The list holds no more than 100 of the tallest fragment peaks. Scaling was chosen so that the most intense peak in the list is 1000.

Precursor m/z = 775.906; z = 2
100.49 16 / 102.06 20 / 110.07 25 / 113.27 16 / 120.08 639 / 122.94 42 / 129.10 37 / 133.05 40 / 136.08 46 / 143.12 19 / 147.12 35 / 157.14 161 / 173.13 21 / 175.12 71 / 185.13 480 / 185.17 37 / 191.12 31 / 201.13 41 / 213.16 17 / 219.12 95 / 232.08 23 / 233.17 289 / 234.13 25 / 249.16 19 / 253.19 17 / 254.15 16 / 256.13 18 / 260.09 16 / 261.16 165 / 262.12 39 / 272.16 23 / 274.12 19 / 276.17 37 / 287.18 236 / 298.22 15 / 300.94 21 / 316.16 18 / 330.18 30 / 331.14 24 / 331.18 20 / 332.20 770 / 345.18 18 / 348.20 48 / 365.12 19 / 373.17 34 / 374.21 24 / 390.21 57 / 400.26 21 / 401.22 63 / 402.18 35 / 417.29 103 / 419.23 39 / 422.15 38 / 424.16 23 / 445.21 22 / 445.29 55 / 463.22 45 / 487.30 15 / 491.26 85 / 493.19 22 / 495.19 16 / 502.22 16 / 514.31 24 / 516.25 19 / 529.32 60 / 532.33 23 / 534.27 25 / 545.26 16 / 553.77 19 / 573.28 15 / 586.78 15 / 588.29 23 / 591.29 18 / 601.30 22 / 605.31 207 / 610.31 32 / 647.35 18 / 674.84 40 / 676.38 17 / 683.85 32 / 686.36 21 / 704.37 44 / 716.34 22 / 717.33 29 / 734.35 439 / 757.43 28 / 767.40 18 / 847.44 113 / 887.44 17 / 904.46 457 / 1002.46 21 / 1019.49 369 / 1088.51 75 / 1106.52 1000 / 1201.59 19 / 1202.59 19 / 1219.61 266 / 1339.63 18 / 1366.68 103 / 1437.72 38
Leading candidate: IAFLSDGIENTNTR (very strong, 99%)
PTMs: none | Molecular formula: C66H107N19O24 | Monoisotopic mass: 1549.7736 Da | Backbone bonds with an ion: 13 of 13 | Species: Brochothrix thermosphacta
Peak labels:
102.06	imm E
120.08	imm F
157.14	a2
173.13	int(LS-CO)
175.12	y1
185.13	b2
191.12	int(AF-CO)
201.13	int(LS)
219.12	int(AF)
233.17	int(FL-CO)
260.09	int(SDG)
261.16	int(FL)
276.17	y2
316.16	int(LSD)
332.20	b3
348.20	int(FLS)
390.21	y3
417.29	a4
419.23	int(AFLS)
445.29	b4
463.22	int(FLSD)
491.26	y4
514.31	b5-H2O
553.77	y10 2+
588.29	y5-NH3
601.30	y11-H2O 2+
605.31	y5
610.31	y11 2+
647.35	b6
674.84	y12-H2O 2+
676.38	a7
683.85	y12 2+
686.36	b7-H2O
704.37	b7
716.34	y6-H2O
717.33	y6-NH3
734.35	y6
767.40	precursor-NH3 2+
847.44	y7
887.44	y8-NH3
904.46	y8
1002.46	y9-NH3
1019.49	y9
1088.51	y10-H2O
1106.52	y10
1201.59	y11-H2O
1202.59	y11-NH3
1219.61	y11
1366.68	y12
1437.72	y13

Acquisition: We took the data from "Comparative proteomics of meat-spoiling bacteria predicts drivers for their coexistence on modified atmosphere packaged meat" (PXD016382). Sample details: material: bacterial cells; medium: meat simulation medium; time: exponential growth phase. Peptides were produced with trypsin as the protease. The peptide ions were fragmented by HCD; the mass spectrometer was Q Exactive HF-X.